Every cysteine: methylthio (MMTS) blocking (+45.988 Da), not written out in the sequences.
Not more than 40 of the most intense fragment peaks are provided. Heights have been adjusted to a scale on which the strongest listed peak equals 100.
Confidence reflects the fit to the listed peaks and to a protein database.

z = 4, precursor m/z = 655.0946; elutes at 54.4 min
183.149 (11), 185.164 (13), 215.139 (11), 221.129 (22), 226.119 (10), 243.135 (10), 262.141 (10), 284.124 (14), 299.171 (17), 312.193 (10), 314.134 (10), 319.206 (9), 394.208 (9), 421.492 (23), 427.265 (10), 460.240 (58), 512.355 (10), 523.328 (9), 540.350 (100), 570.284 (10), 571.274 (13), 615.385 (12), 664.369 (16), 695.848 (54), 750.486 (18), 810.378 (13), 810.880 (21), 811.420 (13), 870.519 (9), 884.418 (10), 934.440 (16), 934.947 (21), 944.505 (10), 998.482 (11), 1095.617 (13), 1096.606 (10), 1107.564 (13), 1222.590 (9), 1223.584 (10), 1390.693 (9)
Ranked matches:
#1 KQGLLPLTFDNPADYDKIQPTDK [0.99]
Mods: none
Molecular formula: C118H185N29O38
Calculated monoisotopic mass: 2616.3435 Da
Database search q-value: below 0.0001
Residues whose order the peaks leave open: K1-L4, T8-F9, D10-N11, P12-A13, D16-Q19, P20-T21, D22-K23
Assignments: 262.141 (y2), 460.240 (y4), 944.505 (y8), 1107.564 (y9), 1222.590 (y10), 1390.693 (y12), 695.848 (y12(2+)), 810.378 (y14(2+)), 934.440 (y16(2+)), 427.265 (b4), 540.350 (b5), 319.206 (b6(2+)), 750.486 (b7), 570.284 (y5-18), 571.274 (y5-17), 523.328 (b5-17), 1095.617 (b10-18), 1096.606 (b10-17), 512.355 (a5), 215.139 (internal LT), 226.119 (internal QP), 284.124 (internal PAD), 299.171 (internal QGL), 312.193 (internal PLT), 314.134 (internal PTD), 810.880 (y14(2+) iso1), 934.947 (y16(2+) iso1), 1223.584 (y10 iso1)

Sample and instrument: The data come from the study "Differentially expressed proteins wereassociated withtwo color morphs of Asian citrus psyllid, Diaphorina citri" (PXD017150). Taxon: Diaphorina citri. Protein cleavage by trypsin. The instrument used was Q Exactive.